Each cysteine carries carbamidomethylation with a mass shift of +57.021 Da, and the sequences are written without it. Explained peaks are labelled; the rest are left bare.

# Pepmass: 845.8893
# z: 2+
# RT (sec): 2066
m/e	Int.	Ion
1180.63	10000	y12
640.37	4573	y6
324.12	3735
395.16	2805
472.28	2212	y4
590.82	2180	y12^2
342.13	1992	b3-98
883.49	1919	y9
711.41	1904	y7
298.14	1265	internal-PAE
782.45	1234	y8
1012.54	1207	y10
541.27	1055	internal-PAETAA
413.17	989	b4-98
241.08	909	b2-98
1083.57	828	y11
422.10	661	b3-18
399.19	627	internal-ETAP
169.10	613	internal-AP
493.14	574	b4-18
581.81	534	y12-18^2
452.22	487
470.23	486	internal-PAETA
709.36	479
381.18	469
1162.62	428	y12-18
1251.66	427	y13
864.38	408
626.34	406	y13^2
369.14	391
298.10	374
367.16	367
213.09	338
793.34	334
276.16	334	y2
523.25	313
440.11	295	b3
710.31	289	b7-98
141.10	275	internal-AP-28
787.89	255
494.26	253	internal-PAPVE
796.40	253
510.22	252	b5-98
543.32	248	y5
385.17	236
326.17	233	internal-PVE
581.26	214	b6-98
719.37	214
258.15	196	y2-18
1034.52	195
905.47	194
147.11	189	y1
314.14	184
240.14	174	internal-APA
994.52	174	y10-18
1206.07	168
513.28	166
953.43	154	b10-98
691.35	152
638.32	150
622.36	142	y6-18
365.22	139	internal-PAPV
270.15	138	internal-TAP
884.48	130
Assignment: [+42.0106]-S[+79.9663]ETAPAETAAPAPVEK (prob. 0.98)
PTMs: acetylation on the N-terminus and phosphorylation on S1
Calculated monoisotopic mass: 1689.7499 Da
Intensity explained: 76%
Bonds covered: 12 of 15
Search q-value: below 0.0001
Residues the ladder does not order: S1-T3, P13-V14

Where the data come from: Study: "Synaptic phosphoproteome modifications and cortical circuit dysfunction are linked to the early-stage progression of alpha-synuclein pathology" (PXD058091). Organism of origin: Mus musculus. Experimental condition: strain: C57; material: sensorimotor cortex homogenate; treatment: alpha-synuclein preformed fibrils; time: 3 months post-injection; extract: phosphopeptide enrichment (PolyMAC). Cleavage enzyme: trypsin. Acquisition details: instrument Orbitrap Fusion Lumos, fragmentation HCD.